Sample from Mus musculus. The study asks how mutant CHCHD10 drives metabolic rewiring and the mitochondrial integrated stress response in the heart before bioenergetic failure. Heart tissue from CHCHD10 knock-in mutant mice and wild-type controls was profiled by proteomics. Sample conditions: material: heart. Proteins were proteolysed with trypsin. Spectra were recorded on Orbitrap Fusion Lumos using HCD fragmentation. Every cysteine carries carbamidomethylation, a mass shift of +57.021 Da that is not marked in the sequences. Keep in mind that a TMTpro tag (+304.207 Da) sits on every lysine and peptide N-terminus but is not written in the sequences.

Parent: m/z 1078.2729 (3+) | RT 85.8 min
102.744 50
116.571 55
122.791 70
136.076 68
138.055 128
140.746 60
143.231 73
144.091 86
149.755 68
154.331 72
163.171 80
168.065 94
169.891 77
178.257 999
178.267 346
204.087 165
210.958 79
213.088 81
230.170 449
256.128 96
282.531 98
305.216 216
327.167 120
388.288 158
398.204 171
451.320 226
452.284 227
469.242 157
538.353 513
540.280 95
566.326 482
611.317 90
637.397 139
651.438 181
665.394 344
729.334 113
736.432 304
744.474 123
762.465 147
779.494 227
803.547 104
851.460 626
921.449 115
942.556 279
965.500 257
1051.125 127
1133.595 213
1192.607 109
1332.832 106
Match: FNVAN(+0.98)GGPAPDVVSDKIYQISK, probability 0.99
Modifications: deamidation on N5
Monoisotopic mass: 3231.7961 Da
Precursor error: +0.2 ppm
Share of listed intensity explained: 50%
Backbone bonds with an ion: 13 of 21
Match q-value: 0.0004
Measured neutral mass: 3231.797 Da
Fragment assignments:
136.08	immonium Y
213.09	PD internal
305.22	cleaved tag
451.32	y1
452.28	b1
538.35	y2
566.33	b2
637.40	a3
651.44	y3
665.39	b3
736.43	b4
744.47	y7^2
762.47	y4-NH3
779.49	y4
851.46	b5
942.56	y5
965.50	b7
1133.60	b9